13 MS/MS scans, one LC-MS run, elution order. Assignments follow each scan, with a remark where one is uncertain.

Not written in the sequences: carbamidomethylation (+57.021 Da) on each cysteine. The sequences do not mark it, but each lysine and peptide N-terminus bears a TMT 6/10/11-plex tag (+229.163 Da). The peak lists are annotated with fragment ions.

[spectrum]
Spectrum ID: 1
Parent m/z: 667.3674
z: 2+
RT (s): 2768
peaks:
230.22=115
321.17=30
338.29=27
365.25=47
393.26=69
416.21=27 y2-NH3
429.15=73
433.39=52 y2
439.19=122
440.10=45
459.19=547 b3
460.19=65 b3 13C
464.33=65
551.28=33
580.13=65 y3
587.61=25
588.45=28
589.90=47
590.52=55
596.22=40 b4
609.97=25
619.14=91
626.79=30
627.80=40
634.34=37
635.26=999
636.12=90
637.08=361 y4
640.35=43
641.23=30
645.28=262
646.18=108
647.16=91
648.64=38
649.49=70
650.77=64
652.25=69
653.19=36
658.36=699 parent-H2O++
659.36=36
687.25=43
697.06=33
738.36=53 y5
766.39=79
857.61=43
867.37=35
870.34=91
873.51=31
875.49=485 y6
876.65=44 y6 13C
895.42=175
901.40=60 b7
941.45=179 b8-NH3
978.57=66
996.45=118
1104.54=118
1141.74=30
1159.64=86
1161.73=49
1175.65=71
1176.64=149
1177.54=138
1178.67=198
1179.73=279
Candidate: GGN[Deamidated]HTGFGK [firm]
Chemical formula: C53[13C]8H94N14[15N]2O17; Calculated monoisotopic mass: 1332.7192 Da; Bond coverage: 5 of 8

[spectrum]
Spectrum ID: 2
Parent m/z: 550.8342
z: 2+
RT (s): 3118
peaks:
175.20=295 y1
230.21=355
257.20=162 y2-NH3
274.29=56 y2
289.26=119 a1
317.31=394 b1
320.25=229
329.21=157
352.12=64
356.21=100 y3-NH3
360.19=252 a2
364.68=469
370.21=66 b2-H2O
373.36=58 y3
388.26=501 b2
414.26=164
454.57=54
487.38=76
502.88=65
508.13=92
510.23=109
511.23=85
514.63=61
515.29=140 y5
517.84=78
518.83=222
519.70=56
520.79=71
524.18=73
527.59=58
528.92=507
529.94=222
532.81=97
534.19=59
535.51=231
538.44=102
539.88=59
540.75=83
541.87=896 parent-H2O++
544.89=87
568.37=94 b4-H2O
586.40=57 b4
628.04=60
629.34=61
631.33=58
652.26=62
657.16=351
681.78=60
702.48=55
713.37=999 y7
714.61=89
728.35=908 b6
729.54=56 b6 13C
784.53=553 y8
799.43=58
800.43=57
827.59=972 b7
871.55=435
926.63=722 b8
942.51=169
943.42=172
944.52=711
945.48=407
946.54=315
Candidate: SAPTAAVVR [firm]
Chemical formula: C45[13C]4H86N13[15N]O14; Calculated monoisotopic mass: 1099.6552 Da; Bond coverage: 6 of 8

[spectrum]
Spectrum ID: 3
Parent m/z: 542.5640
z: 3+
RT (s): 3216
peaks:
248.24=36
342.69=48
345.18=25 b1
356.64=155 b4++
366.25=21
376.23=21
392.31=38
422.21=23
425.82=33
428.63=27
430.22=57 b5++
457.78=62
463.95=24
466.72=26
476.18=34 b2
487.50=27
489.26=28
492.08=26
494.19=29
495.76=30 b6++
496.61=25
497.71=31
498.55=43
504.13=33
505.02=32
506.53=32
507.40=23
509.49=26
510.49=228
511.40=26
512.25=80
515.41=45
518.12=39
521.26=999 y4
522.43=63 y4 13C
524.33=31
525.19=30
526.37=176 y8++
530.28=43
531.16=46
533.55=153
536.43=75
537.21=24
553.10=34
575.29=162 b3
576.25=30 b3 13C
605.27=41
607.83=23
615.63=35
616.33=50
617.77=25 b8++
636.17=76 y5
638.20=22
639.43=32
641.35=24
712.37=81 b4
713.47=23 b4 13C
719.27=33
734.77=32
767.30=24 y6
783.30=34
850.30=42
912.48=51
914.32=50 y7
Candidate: N[Deamidated]MVHM[Oxidation]MDECGR [fair]; alternatively N[Deamidated]MVHMM[Oxidation]DECGR [speculative]

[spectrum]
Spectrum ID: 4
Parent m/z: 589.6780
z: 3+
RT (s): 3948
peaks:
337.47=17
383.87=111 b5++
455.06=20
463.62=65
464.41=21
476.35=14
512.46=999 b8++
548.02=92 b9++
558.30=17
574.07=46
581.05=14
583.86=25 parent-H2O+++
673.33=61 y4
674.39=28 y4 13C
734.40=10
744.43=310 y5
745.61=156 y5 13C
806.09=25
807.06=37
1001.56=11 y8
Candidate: APRPDAAN[Deamidated]APLSK [firm]
Chemical formula: C72[13C]8H133N19[15N]2O23; Calculated monoisotopic mass: 1766.0092 Da; Bond coverage: 3 of 12

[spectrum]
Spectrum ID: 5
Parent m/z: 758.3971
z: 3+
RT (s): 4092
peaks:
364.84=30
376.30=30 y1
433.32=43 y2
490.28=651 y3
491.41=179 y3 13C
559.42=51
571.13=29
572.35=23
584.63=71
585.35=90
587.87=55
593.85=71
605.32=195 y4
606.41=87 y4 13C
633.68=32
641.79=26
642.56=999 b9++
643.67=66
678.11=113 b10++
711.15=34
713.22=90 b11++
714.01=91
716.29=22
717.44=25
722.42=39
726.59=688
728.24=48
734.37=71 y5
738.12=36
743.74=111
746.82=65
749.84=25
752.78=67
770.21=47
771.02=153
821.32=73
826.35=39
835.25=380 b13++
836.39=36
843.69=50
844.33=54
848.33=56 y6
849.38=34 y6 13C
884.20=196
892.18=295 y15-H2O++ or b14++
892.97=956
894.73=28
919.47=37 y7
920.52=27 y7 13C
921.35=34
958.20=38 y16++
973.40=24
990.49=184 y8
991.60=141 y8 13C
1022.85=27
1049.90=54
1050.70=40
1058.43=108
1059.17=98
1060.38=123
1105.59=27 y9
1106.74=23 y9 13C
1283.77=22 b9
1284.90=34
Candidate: ENVRPTLEDAANEN[Deamidated]GGK [good]
Chemical formula: C89[13C]8H159N25[15N]2O35; Calculated monoisotopic mass: 2272.1701 Da; Bond coverage: 10 of 16

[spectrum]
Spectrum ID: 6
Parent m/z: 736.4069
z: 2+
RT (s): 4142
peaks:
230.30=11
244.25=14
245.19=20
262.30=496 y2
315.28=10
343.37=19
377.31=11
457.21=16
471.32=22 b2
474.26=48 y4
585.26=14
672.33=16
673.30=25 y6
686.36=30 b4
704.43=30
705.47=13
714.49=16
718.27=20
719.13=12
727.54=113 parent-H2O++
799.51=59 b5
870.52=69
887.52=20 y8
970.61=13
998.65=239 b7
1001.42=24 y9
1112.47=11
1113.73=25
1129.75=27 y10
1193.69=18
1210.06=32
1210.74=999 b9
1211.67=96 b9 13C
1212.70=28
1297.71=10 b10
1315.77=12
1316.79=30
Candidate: LQNTIAQPN[Deamidated]SR [firm]
Chemical formula: C59[13C]4H107N18[15N]O21; Calculated monoisotopic mass: 1470.7993 Da; Bond coverage: 8 of 10

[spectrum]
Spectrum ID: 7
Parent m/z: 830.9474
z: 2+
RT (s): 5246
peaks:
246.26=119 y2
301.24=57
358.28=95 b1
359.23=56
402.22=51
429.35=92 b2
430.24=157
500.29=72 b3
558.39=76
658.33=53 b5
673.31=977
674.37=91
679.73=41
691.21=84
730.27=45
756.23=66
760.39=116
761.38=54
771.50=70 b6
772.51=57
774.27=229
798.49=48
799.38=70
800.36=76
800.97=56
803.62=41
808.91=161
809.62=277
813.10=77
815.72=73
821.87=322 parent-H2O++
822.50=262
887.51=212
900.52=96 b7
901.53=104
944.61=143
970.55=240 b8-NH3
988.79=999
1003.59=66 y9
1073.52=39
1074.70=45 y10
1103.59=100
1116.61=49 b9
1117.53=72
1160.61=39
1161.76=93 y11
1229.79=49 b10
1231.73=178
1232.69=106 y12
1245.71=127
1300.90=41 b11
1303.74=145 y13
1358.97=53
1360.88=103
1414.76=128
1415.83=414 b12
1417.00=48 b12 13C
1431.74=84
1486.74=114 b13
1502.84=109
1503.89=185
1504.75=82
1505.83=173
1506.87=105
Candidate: QAASALESQ[Deamidated]LADAR [good]
Chemical formula: C66[13C]4H118N19[15N]O26; Calculated monoisotopic mass: 1659.8631 Da; Bond coverage: 12 of 13

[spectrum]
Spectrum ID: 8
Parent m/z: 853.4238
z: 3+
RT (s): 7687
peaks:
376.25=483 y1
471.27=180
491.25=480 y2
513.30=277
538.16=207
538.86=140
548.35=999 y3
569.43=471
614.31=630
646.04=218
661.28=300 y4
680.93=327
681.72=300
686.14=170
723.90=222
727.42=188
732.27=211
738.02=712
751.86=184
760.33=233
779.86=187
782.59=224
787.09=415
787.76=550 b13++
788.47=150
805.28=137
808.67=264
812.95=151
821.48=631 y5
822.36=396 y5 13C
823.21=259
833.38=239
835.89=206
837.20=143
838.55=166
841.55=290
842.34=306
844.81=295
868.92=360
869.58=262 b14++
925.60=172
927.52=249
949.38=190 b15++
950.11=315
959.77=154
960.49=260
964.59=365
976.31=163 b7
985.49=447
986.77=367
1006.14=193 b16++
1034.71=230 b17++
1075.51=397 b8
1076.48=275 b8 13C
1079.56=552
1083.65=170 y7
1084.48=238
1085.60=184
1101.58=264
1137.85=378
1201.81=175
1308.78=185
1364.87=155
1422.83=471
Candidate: EADGNM[Oxidation]LVGN[Deamidated]DIVYCLGDK [tentative]; alternatively EADGN[Deamidated]M[Oxidation]LVGNDIVYCLGDK [speculative]

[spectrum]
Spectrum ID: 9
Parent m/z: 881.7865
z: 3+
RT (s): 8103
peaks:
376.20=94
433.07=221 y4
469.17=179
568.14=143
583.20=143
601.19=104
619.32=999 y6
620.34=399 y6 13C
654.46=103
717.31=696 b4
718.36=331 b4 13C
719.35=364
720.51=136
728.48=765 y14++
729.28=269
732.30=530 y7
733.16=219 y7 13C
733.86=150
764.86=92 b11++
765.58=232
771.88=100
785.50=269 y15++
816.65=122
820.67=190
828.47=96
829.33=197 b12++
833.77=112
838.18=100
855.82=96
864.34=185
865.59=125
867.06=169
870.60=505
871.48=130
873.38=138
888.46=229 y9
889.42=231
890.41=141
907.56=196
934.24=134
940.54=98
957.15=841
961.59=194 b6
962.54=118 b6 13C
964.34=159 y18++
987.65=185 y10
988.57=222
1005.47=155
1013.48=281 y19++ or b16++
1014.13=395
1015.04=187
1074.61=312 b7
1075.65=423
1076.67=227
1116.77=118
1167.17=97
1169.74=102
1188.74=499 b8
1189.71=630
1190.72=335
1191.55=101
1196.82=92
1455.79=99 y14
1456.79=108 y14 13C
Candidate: EVCVPFLNPNEQVGVIGESGNR [good]
Chemical formula: C111[13C]4H184N31[15N]O37S; Calculated monoisotopic mass: 2642.3325 Da; Bond coverage: 10 of 21

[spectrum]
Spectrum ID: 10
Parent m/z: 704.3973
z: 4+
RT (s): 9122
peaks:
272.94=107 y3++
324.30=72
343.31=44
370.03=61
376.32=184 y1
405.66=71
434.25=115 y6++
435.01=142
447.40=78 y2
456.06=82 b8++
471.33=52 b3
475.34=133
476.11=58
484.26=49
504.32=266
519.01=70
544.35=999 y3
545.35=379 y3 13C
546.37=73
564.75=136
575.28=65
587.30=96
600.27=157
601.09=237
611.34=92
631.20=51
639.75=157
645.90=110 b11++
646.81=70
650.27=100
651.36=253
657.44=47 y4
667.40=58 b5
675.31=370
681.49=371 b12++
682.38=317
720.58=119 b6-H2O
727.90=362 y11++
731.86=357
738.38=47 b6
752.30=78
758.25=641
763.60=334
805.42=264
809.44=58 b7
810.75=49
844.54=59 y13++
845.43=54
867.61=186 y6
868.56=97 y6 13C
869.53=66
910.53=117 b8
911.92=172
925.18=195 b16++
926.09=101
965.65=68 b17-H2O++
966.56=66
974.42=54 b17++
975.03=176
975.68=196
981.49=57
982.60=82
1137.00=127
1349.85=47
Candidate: GALPVAATGCYAPENFVPLLPAK [firm]
Chemical formula: C125[13C]8H210N28[15N]2O34S; Calculated monoisotopic mass: 2813.5556 Da; Bond coverage: 14 of 22

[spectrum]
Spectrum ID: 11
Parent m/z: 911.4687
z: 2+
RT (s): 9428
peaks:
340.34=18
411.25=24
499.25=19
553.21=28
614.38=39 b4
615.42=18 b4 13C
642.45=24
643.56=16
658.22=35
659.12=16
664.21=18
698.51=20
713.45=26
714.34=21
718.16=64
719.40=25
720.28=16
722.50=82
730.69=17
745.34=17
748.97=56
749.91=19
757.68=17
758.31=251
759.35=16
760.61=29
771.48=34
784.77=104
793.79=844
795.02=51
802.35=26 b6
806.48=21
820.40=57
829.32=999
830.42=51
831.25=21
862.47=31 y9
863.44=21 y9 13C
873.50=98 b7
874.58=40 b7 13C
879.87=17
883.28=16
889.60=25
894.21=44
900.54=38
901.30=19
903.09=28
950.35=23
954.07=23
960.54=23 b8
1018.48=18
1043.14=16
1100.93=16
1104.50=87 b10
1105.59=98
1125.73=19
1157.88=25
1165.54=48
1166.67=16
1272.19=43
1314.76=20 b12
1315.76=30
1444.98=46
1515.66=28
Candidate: VGLDMGASGSPLEAAAF [good]
Chemical formula: C77[13C]4H129N18[15N]O26S; Calculated monoisotopic mass: 1820.9181 Da; Bond coverage: 6 of 16

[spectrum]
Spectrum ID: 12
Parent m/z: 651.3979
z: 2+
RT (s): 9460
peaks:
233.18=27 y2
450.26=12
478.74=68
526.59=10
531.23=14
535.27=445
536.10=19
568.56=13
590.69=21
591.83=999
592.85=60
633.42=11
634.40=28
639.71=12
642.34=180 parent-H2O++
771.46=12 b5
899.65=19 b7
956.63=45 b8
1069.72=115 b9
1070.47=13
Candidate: LTVDLGAGLIT [good]
Chemical formula: C56[13C]4H105N12[15N]O18; Calculated monoisotopic mass: 1300.7805 Da; Bond coverage: 4 of 10

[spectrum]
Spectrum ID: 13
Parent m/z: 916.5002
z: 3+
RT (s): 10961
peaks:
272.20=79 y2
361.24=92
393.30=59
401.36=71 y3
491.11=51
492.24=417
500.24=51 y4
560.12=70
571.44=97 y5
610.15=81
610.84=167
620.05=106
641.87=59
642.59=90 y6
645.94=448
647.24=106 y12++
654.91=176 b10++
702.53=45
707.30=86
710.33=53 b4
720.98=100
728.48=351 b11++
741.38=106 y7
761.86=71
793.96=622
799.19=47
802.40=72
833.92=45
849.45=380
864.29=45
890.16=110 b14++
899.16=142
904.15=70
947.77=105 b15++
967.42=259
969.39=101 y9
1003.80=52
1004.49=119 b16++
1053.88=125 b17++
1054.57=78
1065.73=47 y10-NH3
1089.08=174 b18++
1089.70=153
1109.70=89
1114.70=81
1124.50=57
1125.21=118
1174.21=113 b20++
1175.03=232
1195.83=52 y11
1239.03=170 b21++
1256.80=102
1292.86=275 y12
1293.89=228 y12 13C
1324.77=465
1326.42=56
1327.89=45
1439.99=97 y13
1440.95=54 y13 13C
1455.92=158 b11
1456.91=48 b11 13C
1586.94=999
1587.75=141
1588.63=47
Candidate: DLHDPSLQ[Deamidated]TAFPLLDLVAAVEPR [good]
Chemical formula: C122[13C]4H200N29[15N]O38; Calculated monoisotopic mass: 2746.4744 Da; Bond coverage: 12 of 22

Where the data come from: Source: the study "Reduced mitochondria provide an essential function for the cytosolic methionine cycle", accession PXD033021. Organism(s): Paratrimastix pyriformis. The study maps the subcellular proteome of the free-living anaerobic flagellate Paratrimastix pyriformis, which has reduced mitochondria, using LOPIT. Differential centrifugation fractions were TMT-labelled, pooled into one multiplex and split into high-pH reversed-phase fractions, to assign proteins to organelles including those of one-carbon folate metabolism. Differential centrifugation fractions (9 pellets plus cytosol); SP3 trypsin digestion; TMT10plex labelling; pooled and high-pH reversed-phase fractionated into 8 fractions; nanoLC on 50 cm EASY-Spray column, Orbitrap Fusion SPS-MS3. Conditions of this sample: material: cells; tmt channels: differential centrifugation subcellular fractions (LOPIT). Peptides were generated by digestion with trypsin. Spectra were recorded on Orbitrap Fusion using CID fragmentation. Fragment m/z values are accurate only to about 0.5.